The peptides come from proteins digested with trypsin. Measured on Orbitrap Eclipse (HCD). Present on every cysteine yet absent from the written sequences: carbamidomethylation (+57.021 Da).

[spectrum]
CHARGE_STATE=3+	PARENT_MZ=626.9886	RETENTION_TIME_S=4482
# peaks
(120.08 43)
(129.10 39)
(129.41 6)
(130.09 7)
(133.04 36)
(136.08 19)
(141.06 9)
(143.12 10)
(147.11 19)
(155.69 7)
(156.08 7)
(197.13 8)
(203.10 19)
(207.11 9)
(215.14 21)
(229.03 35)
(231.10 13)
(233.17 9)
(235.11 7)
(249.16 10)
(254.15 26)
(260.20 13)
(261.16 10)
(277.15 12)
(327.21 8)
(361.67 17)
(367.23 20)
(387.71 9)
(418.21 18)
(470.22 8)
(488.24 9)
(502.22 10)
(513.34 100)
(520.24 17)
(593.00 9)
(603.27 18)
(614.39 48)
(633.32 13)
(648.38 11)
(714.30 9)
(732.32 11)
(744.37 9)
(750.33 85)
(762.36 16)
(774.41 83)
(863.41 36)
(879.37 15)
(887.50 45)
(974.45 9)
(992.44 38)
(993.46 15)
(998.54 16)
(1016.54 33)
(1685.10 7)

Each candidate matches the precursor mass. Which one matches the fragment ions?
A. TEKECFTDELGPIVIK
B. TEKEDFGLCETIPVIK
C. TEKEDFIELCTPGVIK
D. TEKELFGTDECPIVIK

Choice C, TEKEDFIELCTPGVIK. Matches (b and y ions) = 4 for A, 6 for B, 14 for C and 4 for D.

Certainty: very strong
Ion assignments:
| m/z | ion |
|---|---|
| 120.08 | imm. F |
| 129.10 | y1-H2O |
| 130.09 | y1-NH3 |
| 133.04 | imm. C(cam) |
| 147.11 | y1 |
| 203.10 | a2 |
| 231.10 | b2 |
| 233.17 | int FI-CO |
| 254.15 | int PGV |
| 260.20 | y2 |
| 261.16 | int FI |
| 367.23 | int PGVI |
| 387.71 | y7^2+ |
| 470.22 | b4-H2O |
| 488.24 | b4 |
| 513.34 | y5 |
| 520.24 | int KEDF |
| 603.27 | b5 |
| 614.39 | y6 |
| 732.32 | b6-H2O |
| 750.33 | b6 |
| 774.41 | y7 |
| 863.41 | b7 |
| 887.50 | y8 |
| 974.45 | b8-H2O |
| 992.44 | b8 |
| 998.54 | y9-H2O |
| 1016.54 | y9 |